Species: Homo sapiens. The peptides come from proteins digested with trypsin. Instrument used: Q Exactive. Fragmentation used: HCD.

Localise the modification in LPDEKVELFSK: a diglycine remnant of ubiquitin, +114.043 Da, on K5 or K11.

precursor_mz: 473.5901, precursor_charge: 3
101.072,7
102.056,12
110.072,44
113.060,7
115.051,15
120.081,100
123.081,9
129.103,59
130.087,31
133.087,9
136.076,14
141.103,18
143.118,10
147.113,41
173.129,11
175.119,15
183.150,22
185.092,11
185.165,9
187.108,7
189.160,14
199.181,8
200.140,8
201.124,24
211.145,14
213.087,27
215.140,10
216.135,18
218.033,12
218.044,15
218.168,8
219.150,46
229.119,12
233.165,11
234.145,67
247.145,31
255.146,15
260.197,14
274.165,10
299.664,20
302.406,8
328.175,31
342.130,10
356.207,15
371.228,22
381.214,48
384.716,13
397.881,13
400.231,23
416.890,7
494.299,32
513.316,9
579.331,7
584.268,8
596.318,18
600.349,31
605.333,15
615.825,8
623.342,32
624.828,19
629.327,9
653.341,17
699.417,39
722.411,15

Supporting ion data: y1 at 147.113, y2 at 234.145 and y3 at 381.214. Fit: K5, not K11. LPDEK[GG]VELFSK, modified at K5.

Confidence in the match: high
Assignments:
102.06,immonium E
120.08,immonium F
129.10,y1-H2O
130.09,y1-NH3
147.11,y1
183.15,a2
211.15,b2
216.14,y2-H2O
234.15,y2
342.13,int PDE
381.21,y3
494.30,y4
584.27,int PDEK[GG]
605.33,y5-H2O
623.34,y5
653.34,y10++
722.41,y6